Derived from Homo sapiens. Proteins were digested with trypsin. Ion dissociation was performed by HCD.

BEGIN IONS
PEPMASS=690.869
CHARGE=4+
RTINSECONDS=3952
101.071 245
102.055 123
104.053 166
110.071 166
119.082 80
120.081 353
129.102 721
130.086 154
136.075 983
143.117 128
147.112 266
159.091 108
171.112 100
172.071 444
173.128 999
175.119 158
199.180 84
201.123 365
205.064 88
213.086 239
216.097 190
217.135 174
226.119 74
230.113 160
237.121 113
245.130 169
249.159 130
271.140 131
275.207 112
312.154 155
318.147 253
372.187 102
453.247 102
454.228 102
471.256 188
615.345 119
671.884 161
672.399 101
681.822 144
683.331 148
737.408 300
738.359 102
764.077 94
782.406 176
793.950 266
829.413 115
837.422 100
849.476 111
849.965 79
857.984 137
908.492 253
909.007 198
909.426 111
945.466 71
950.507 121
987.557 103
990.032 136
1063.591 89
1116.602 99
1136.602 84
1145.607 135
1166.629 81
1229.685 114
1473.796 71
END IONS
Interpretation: TVGNVPDVYTQIMLLENENKNLKK
Certainty: 99%
PTMs: none | Molecular formula: C121H202N32O39S | Intensity explained: 70% | Protein: Sperm-associated antigen 16 protein (SPAG16, Q8N0X2) | Position in protein: 146-169 | Taxon: Homo sapiens | Observed mass: 2759.447 Da | Order not fixed by the main ion series: T1-V2, G3-N4, P6-D7, N17-L22
Peaks accounted for: immonium Q at 101.07 | immonium E at 102.06 | immonium M at 104.05 | y1-18 at 129.10 | y1-17 at 130.09 | immonium Y at 136.08 | y1 at 147.11 | internal GN at 172.07 | a2 at 173.13 | b2 at 201.12 | internal PD at 213.09 | internal IM-28 at 217.14 | internal TQ at 230.11 | internal IM at 245.13 | internal VGN at 271.14 | y2 at 275.21 | internal VPD at 312.15 | b4 at 372.19 | b5-18 at 453.25 | b5-17 at 454.23 | b5 at 471.26 | y10^2 at 615.35 | y11^2 at 671.88 | b7 at 683.33 | y12^2 at 737.41 | y19^3 at 764.08 | b8 at 782.41 | y13^2 at 793.95 | y14^2 at 857.98 | b9 at 945.47 | y8 at 987.56 | y16^2 at 990.03 | y9 at 1116.60 | y19-18^2 at 1136.60 | y19^2 at 1145.61 | y10 at 1229.69 | y12 at 1473.80